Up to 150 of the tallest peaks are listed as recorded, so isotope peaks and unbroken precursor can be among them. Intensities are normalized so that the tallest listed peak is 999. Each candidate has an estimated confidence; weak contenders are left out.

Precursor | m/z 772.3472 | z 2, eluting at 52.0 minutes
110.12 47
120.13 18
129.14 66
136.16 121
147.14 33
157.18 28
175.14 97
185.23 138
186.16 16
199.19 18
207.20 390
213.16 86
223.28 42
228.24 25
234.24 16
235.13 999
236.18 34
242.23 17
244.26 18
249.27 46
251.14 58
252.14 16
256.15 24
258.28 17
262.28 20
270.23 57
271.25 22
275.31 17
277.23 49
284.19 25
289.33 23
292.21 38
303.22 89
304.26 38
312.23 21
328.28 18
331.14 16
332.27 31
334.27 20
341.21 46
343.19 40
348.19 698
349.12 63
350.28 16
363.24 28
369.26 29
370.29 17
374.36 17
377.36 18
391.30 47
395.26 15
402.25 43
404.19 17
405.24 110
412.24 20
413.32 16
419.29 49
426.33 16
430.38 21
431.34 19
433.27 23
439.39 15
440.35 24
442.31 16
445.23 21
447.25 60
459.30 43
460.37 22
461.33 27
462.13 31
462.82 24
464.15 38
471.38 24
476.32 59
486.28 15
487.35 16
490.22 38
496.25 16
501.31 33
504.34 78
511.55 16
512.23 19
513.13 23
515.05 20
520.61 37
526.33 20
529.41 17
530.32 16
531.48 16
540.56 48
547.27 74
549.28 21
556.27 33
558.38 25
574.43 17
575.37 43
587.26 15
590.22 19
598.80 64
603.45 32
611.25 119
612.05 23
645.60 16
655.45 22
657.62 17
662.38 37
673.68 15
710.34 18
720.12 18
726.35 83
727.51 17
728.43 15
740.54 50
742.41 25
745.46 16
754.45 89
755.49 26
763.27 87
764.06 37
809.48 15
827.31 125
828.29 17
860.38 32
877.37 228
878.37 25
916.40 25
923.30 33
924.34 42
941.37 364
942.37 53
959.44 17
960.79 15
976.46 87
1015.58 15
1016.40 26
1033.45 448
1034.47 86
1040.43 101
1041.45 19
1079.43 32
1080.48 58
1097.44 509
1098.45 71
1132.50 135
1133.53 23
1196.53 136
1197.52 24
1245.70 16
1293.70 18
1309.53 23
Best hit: AYLVGVNTDM(ox)C(cam)ER
Reliability: near certain, 99%
Formula: C63H102N18O23S2
Calculated monoisotopic mass: 1542.6807 Da
Intensity explained: 54%
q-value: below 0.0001
Taxon: Salmonella phage
Observed mass: 1542.680 Da
Ion assignments: 136.16: imm. Y, 157.18: y1-H2O, 175.14: y1, 207.20: a2, 235.13: b2, 348.19: b3, 405.24: y6-H2O++, 419.29: a4, 447.25: b4, 464.15: y3, 476.32: a5, 504.34: b5, 549.28: y9++, 575.37: a6, 598.80: y10++, 603.45: b6, 611.25: y4, 726.35: y5, 727.51: y5 13C, 763.27: precursor-H2O++, 827.31: y6, 828.29: y6 13C, 916.40: b9-NH3, 923.30: y7-H2O, 924.34: y7-NH3, 941.37: y7, 942.37: y7 13C, 1040.43: y8, 1041.45: y8 13C, 1079.43: y9-H2O, 1080.48: b10, 1097.44: y9, 1098.45: y9 13C, 1196.53: y10, 1197.52: y10 13C, 1309.53: y11

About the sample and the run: The sample comes from Salmonella phage SPN3US. Conditions of this sample: material: cells; medium: M9CA medium with glucose. Enzymatic digestion was performed using trypsin. The measurements were made on Orbitrap Fusion Lumos. Fragments were measured at unit resolution, so match them within 0.5 m/z.